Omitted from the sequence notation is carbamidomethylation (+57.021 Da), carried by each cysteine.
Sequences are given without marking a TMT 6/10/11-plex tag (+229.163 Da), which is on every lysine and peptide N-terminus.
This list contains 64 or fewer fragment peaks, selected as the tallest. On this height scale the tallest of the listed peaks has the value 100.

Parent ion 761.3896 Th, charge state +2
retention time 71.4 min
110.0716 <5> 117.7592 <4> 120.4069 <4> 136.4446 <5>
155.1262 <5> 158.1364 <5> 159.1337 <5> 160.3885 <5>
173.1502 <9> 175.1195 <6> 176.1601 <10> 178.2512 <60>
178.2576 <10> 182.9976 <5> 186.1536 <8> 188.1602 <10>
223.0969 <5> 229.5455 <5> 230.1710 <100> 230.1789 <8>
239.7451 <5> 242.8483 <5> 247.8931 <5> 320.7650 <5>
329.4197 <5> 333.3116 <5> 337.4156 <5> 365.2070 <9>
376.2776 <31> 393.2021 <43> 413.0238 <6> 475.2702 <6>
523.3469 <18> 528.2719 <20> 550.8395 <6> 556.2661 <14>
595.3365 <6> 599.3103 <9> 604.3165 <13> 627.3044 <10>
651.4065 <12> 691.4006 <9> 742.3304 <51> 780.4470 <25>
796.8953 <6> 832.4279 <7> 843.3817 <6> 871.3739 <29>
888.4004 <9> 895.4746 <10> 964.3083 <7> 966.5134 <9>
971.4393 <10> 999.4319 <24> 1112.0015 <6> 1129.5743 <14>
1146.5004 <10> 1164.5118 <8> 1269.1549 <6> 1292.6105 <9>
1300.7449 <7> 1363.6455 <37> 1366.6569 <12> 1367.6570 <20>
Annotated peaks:
- 376.2776: y1
- 523.3469: y2
- 651.4065: y3
- 780.4470: y4
- 895.4746: y5
- 966.5134: y6
- 1129.5743: y7
- 393.2021: b1
- 556.2661: b2
- 627.3044: b3
- 742.3304: b4
- 871.3739: b5
- 999.4319: b6
- 1146.5004: b7
- 365.2070: a1
- 528.2719: a2
- 599.3103: a3
- 843.3817: a5
- 971.4393: a6
- 230.1710: intact tag
Interpretation: M(diox)YADEQFK - 90%
PTMs: dioxidation on M1
Theoretical neutral mass: 1520.7587 Da
Error: +3.9 ppm
Share of listed intensity explained: 54%
Bonds covered: 7 of 7
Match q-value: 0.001
Protein match: 4Fe-4S ferredoxin-type domain-containing protein (Dhaf_3083, B8G045)
Residues: 299-306
Order not fixed by the main ion series: none

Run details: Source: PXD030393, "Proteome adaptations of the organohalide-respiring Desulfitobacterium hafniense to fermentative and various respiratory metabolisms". Sample source (organism): Desulfitobacterium hafniense DCB-2. Digestion of the proteins employed trypsin. The instrument was Orbitrap Fusion Lumos, and the fragmentation method was HCD.